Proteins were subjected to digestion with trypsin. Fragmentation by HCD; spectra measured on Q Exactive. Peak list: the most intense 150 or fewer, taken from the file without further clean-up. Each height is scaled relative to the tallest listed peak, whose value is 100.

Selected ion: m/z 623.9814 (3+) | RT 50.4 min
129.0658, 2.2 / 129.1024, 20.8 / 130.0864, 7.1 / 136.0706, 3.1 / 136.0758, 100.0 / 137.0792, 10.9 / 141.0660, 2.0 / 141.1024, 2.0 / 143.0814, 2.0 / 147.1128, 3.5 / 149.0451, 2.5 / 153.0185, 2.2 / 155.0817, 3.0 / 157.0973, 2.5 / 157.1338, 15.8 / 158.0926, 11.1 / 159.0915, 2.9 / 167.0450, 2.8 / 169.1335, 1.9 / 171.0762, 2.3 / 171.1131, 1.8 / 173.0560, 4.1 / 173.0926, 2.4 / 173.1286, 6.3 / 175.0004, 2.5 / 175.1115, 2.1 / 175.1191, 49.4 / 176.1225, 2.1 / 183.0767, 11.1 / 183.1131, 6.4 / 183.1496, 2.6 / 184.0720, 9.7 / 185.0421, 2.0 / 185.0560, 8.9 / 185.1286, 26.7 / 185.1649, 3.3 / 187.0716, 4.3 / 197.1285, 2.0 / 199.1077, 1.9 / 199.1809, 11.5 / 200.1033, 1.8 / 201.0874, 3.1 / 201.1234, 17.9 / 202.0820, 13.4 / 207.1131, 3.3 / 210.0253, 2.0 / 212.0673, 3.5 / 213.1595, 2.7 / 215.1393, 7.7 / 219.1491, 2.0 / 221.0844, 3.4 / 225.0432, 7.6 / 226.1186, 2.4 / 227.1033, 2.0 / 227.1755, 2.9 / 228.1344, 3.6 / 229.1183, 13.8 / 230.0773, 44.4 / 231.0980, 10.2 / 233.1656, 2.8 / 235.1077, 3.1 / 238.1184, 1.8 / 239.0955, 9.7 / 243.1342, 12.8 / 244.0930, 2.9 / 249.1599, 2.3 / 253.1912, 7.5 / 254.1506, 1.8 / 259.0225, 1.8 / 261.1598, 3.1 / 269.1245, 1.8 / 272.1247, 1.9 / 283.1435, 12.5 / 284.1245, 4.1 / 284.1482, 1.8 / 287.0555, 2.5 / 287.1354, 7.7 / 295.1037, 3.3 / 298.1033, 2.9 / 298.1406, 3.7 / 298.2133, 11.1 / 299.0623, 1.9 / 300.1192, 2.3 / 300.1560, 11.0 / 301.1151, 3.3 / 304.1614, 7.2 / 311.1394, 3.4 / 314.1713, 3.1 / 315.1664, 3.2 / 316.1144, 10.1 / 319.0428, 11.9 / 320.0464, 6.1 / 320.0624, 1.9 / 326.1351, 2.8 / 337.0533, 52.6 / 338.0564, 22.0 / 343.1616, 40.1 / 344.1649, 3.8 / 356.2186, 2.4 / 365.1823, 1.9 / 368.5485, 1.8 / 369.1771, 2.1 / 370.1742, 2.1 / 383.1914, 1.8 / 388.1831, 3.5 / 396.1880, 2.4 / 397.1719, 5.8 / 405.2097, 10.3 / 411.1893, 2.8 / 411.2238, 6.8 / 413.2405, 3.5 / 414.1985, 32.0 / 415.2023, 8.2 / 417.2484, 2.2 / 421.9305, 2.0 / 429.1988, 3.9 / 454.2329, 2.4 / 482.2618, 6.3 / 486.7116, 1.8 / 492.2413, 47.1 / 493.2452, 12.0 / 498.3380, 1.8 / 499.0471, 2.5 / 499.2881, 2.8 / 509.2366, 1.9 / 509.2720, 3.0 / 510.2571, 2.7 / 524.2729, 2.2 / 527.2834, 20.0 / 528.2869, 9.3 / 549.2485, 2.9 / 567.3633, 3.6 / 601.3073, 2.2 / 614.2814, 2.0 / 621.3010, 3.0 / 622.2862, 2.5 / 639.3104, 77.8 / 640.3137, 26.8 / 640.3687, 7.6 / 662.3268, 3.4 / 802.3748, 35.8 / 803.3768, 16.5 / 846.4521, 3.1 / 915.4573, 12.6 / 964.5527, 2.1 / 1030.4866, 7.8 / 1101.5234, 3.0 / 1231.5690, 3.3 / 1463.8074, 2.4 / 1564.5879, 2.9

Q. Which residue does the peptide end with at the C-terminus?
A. R, arginine.

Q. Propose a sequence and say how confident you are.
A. NDIALIEADLYFSTER
Est. probability: 99%

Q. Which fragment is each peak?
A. 136.0758 (imm Y) | 639.3104 (y5) | 175.1191 (y1) | 492.2413 (y4) | 230.0773 (b2) | 343.1616 (b3) | 802.3748 (y6) | 414.1985 (b4) | 640.3137 (y5 iso1) | 185.1286 (internal IA) | 527.2834 (b5) | 201.1234 (internal DI-CO) | 803.3768 (y6 iso1) | 157.1338 (internal IA-CO) | 229.1183 (internal DI) | 202.0820 (a2) | 243.1342 (internal IE) | 915.4573 (y7) | 283.1435 (internal YF-CO) | 493.2452 (y4 iso1) | 199.1809 (internal LI-CO) | 298.2133 (internal IAL) | 183.0767 (internal EA-H2O) | 158.0926 (y1-NH3) | 300.1560 (internal DIA) | 137.0792 (imm Y iso1) | 405.2097 (y3) | 231.0980 (internal TE) | 316.1144 (internal EAD) | 528.2869 (b5 iso1) | 415.2023 (b4 iso1) | 1030.4866 (y8) | 287.1354 (y2-NH3) | 215.1393 (internal IE-CO) | 640.3687 (b6) | 304.1614 (y2) | 397.1719 (b4-NH3) | 187.0716 (internal AD) | 429.1988 (internal IEAD) | 344.1649 (b3 iso1) | 212.0673 (b2-H2O) | 388.1831 (y3-NH3) | 413.2405 (internal DIAL) | 311.1394 (internal YF) | 207.1131 (internal FS-CO) | 315.1664 (a3) | 201.0874 (internal EA) | 235.1077 (internal FS) | 314.1713 (internal IEA) | 1101.5234 (y9) | 621.3010 (y5-H2O) | 509.2720 (b5-H2O) | 298.1033 (internal EAD-H2O) | 227.1755 (internal LI) | 499.2881 (a5) | 326.1351 (b3-NH3) | 510.2571 (b5-NH3) | 622.2862 (y5-NH3) | 356.2186 (internal LIE) | 396.1880 (b4-H2O) | 173.0926 (internal EA-CO) | 176.1225 (y1 iso1) | 284.1482 (internal YF-CO iso1)

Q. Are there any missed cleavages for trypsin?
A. Missed cleavages: none.

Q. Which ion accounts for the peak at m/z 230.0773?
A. The identity of the m/z 230.0773 peak is b2: the first 2 residues (ND), charge 1+.